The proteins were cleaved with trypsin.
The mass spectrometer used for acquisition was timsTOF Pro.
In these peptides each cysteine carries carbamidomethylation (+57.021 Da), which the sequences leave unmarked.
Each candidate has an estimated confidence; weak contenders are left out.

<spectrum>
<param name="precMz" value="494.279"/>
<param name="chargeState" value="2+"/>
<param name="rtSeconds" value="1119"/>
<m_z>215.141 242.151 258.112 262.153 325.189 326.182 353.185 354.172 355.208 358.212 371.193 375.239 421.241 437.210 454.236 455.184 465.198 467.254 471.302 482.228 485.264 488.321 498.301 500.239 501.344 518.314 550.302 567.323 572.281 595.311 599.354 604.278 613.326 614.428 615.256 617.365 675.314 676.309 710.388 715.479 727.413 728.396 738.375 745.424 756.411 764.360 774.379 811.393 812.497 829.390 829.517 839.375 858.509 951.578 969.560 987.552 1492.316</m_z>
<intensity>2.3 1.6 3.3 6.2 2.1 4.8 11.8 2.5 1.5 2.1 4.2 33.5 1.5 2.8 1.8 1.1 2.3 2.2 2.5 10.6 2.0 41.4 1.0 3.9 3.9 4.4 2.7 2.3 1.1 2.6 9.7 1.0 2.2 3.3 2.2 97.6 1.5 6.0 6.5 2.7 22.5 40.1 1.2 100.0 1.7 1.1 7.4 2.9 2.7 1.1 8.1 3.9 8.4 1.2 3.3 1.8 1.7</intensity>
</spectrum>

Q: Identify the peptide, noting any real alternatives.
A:
  ELQEIISR, high

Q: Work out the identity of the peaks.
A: 262.153: y2; 375.239: y3; 488.321: y4; 617.365: y5; 745.424: y6; 858.509: y7; 371.193: b3; 500.239: b4; 613.326: b5; 358.212: y3-NH3; 471.302: y4-NH3; 599.354: y5-H2O; 727.413: y6-H2O; 728.396: y6-NH3; 421.241: y7-NH3++; 353.185: b3-H2O; 354.172: b3-NH3; 482.228: b4-H2O; 595.311: b5-H2O; 215.141: a2; 987.552: prec; 242.151: int(LQ); 258.112: int(QE)

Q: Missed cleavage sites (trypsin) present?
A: The peptide contains none.